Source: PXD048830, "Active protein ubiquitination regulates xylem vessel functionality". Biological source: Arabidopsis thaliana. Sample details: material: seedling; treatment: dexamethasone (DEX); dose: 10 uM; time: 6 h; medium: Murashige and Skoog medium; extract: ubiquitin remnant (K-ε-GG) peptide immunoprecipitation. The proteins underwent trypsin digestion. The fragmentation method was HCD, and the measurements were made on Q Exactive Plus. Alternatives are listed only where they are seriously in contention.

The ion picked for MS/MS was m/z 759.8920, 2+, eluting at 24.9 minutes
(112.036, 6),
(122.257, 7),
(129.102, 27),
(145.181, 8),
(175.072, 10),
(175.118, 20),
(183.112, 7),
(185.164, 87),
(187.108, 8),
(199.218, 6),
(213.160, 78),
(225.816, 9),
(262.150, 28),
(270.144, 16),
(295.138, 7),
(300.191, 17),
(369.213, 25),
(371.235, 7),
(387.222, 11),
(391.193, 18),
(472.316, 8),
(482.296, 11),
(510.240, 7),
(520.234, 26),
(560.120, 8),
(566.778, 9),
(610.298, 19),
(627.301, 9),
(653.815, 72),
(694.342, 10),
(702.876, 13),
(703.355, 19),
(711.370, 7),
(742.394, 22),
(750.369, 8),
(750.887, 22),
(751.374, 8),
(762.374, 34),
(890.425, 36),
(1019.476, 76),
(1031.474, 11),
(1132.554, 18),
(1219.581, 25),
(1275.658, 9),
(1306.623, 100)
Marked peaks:
175.118 y1 +R
262.150 y2 +S
391.193 y3 +E
520.234 y4 +E
762.374 y5 +K[GG]
890.425 y6 +Q
1019.476 y7 +E
510.240 y7++
1132.554 y8 +I
566.778 y8++
1219.581 y9 +S
610.298 y9++
1306.623 y10 +S
653.815 y10++
703.355 y11++ +V
213.160 b2 +IV
300.191 b3 +S
387.222 b4 +S
694.342 y11-H2O++
369.213 b4-H2O
482.296 b5-H2O
185.164 a2
750.887 precursor-H2O++
751.374 precursor-NH3++
175.072 int. SS
187.108 int. VS
Ranked matches:
1. IVSSIEQK[GG]EESR, confident
PTMs: a diglycine remnant of ubiquitin on K8 | Calculated mass: 1517.7685 Da | Precursor error: +0.6 ppm | Explained intensity: 80% | Backbone bonds with an ion: 11 of 11 | Measured neutral mass: 1517.769 Da | Order not fixed by the main ion series: none